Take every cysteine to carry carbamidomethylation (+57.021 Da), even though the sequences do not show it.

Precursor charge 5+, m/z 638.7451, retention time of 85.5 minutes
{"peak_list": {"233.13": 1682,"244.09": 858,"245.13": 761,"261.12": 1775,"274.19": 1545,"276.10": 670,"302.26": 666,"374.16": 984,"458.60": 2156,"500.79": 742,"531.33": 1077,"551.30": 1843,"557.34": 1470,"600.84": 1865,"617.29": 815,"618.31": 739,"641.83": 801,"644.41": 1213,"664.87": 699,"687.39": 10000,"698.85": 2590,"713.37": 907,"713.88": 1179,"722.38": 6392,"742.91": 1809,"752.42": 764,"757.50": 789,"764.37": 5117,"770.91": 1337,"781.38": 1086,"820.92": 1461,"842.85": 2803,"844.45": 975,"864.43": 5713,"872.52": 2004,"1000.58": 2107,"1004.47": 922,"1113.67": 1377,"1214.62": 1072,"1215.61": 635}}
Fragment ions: 274.19 -> y2 +VR, 531.33 -> y4 +KE, 644.41 -> y5 +I, 757.50 -> y6 +I, 872.52 -> y7 +D, 1000.58 -> y8 +Q, 500.79 -> y8++, 1113.67 -> y9 +L, 557.34 -> y9++, 687.39 -> y11++ +PY, 458.60 -> y11+++, 551.30 -> b10++, 600.84 -> b11++ +V, 664.87 -> b12++ +Q, 722.38 -> b13++ +D, 770.91 -> b14++ +P, 844.45 -> b15++ +F, 742.91 -> y12-H2O++, 713.37 -> b13-H2O++, 233.13 -> internal PY-CO, 244.09 -> internal QD, 245.13 -> internal PF, 261.12 -> internal PY, 617.29 -> internal PYLQD, 713.88 -> b13-H2O++ isotope
Best match: KTPLPDHIQAVQDPFEPYLQDIIKEVR (very high, 99%)
Modified residues: none
Theoretical neutral mass: 3188.6870 Da
Mass error: +0.7 ppm
Explained intensity: 65%
Bond coverage: 14 of 26
Precursor neutral mass: 3188.689 Da
Stretches of unproven order: K1-A10, P17-Y18, K24-E25, V26-R27

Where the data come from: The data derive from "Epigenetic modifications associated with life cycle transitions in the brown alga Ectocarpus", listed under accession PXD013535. Organism: Ectocarpus siliculosus. Sample details: strain: Ec32; material: histones from isolated nuclei; extract: acid-extracted histones, SDS-PAGE gel band, protease digest. Peptides were generated by digestion with trypsin. The measurements used Q Exactive HF-X as the mass spectrometer and HCD for fragmentation.